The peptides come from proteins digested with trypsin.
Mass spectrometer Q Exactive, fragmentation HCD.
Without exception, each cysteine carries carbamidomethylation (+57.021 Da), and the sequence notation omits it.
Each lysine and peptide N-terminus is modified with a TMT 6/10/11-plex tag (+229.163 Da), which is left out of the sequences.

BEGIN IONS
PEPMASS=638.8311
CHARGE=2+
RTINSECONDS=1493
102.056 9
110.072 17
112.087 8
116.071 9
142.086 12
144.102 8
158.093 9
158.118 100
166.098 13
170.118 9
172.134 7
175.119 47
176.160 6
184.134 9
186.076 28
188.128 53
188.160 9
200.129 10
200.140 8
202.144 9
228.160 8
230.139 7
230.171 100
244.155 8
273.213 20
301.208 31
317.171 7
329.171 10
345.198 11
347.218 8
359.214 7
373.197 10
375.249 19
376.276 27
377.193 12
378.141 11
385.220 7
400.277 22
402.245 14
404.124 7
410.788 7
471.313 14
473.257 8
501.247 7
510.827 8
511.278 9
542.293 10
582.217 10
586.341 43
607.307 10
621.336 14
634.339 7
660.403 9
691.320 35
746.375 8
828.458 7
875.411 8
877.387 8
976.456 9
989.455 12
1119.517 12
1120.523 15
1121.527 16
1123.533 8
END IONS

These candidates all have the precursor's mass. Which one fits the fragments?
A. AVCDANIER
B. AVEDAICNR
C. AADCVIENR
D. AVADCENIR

Answer: D, AVADCENIR. Matched b and y ions: 6 for A, 6 for B, 4 for C and 12 for D.

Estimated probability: 0.99
Identified fragments: 175.119 (y1) | 402.245 (y3) | 691.320 (y5) | 877.387 (y7) | 976.456 (y8) | 301.208 (b1) | 400.277 (b2) | 471.313 (b3) | 586.341 (b4) | 746.375 (b5) | 875.411 (b6) | 989.455 (b7) | 158.093 (y1-17) | 385.220 (y3-17) | 273.213 (a1) | 404.124 (int(CEN)) | 102.056 (imm(E)) | 112.087 (imm(R-17)) | 230.171 (intact tag)